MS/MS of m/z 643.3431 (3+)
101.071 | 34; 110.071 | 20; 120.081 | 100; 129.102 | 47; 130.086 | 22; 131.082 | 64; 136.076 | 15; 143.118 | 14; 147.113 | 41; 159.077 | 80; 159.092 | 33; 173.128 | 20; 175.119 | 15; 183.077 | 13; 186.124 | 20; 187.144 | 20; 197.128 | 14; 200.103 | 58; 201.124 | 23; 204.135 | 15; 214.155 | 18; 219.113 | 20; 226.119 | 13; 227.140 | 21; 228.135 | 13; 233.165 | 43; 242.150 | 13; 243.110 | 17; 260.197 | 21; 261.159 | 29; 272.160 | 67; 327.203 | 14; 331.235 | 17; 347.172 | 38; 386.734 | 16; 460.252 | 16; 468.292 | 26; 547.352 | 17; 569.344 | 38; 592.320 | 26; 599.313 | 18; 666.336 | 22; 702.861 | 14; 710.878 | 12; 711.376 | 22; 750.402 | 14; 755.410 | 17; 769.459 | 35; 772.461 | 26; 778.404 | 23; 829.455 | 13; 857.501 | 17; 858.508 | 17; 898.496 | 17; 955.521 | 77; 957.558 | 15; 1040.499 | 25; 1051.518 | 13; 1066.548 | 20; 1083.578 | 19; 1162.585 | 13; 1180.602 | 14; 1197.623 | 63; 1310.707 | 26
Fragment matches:
mz,ion
101.071,immonium Q
110.071,immonium H
120.081,immonium F
129.102,y1-H2O
130.086,y1-NH3
131.082,a2
147.113,y1
159.077,b2
173.128,int(SI-CO)
200.103,int(AQ)
201.124,int(SI)
214.155,int(QI-CO)
219.113,int(FA)
228.135,int(IN)
233.165,int(LF-CO)
242.150,int(QI)
243.110,int(NQ)
260.197,y2
261.159,int(LF)
272.160,b3
331.235,y3
347.172,int(FAQ)
460.252,int(LFAQ)
468.292,y4
569.344,y5
599.313,y11++
710.878,y13-H2O++
711.376,y13-NH3++
755.410,y14++
769.459,y7
898.496,y8
955.521,y9
1066.548,y10-NH3
1083.578,y10
1180.602,y11-NH3
1197.623,y11
1310.707,y12
Call: SALFAQINQGESITHALK
Estimated confidence: 0.99
Alternatives: none close
Precursor mass error: -4.6 ppm | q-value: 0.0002

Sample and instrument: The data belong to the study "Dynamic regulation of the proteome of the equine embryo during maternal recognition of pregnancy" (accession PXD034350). Sampled organism(s): Equus caballus. The sample: material: embryo (conceptus). Proteins were proteolysed with trypsin. The fragmentation method was HCD, and the measurements were made on Q Exactive HF.